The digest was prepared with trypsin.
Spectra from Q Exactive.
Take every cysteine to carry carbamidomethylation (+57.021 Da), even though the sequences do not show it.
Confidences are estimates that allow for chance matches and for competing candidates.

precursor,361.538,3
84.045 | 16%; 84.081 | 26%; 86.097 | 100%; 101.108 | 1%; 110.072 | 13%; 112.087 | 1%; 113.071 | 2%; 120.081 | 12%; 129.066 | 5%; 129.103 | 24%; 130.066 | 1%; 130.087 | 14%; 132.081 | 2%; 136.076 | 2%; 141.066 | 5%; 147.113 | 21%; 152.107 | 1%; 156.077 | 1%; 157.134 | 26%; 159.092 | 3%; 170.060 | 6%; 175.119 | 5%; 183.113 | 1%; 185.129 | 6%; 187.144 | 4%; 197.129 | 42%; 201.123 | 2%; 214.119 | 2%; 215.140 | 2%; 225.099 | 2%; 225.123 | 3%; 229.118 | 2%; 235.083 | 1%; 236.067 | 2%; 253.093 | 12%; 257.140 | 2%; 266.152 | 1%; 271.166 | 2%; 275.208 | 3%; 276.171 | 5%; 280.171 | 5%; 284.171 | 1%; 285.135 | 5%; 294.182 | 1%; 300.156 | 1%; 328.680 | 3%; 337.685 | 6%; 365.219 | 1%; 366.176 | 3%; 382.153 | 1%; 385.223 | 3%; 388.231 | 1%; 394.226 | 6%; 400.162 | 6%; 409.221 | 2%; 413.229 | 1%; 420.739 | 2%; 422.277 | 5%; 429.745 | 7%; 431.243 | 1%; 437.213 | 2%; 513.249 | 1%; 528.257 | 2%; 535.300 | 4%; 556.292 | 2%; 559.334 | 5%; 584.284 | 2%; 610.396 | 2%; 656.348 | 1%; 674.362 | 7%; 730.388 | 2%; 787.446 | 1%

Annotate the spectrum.
147.113 y1+
275.208 y2+
422.277 y3+
559.334 y4+
280.171 y4++
674.362 y5+
337.685 y5++
787.446 y6+
394.226 y6++
429.745 y7++
225.123 b2+
129.103 y1-H2O+
130.087 y1-NH3+
656.348 y5-H2O+
328.680 y5-H2O++
385.223 y6-H2O++
420.739 y7-H2O++
84.045 a1+
197.129 a2+
157.134 internal-LA-CO
185.129 internal-LA
201.123 internal-LD-CO
225.099 internal-DH-CO
229.118 internal-LD
253.093 internal-DH
257.140 internal-HF-CO
276.171 internal-FK
285.135 internal-HF
300.156 internal-ALD
366.176 internal-LDH
400.162 internal-DHF
413.229 internal-HFK
437.213 internal-ALDH
513.249 internal-LDHF
528.257 internal-DHFK
84.081 immonium K-NH3
86.097 immonium L/I
101.108 immonium K
110.072 immonium H
120.081 immonium F

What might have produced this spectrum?
(pyro)-QLALDHFKK, 0.99